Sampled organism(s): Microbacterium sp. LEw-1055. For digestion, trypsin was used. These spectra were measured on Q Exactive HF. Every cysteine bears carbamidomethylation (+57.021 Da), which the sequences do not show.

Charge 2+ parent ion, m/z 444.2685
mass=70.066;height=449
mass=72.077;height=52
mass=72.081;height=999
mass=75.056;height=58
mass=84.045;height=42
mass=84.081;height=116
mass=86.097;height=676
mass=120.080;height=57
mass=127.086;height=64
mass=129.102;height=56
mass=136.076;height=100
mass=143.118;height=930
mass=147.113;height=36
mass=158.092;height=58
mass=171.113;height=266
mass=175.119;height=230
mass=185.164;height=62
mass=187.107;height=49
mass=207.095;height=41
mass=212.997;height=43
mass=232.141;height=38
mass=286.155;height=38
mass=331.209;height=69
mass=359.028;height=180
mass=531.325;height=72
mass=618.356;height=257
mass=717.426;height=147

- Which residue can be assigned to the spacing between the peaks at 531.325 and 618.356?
  The difference is 87.031, which corresponds to serine (S), residue mass 87.032.

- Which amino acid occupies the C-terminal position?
  R, that is, arginine.

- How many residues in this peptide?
  The peptide is 9 residues long.

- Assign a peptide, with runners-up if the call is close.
  GIVSSLGVR
Confidence: 0.99
Close rivals: none close

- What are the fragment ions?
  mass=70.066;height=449 ?
mass=72.077;height=52 ?
mass=72.081;height=999 Imm-V
mass=75.056;height=58 ?
mass=84.045;height=42 ?
mass=84.081;height=116 ?
mass=86.097;height=676 Imm-L/I
mass=120.080;height=57 ?
mass=127.086;height=64 ?
mass=129.102;height=56 ?
mass=136.076;height=100 ?
mass=143.118;height=930 a2
mass=147.113;height=36 ?
mass=158.092;height=58 y1-NH3
mass=171.113;height=266 b2
mass=175.119;height=230 y1
mass=185.164;height=62 ?
mass=187.107;height=49 int. VS
mass=207.095;height=41 ?
mass=212.997;height=43 ?
mass=232.141;height=38 ?
mass=286.155;height=38 ?
mass=331.209;height=69 y3
mass=359.028;height=180 ?
mass=531.325;height=72 y5
mass=618.356;height=257 y6
mass=717.426;height=147 y7

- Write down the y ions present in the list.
  y1, y3, y5, y6 and y7.

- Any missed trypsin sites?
  There are none.

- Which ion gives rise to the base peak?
  The signal at m/z 72.081 is annotated Imm-V: the immonium ion of valine.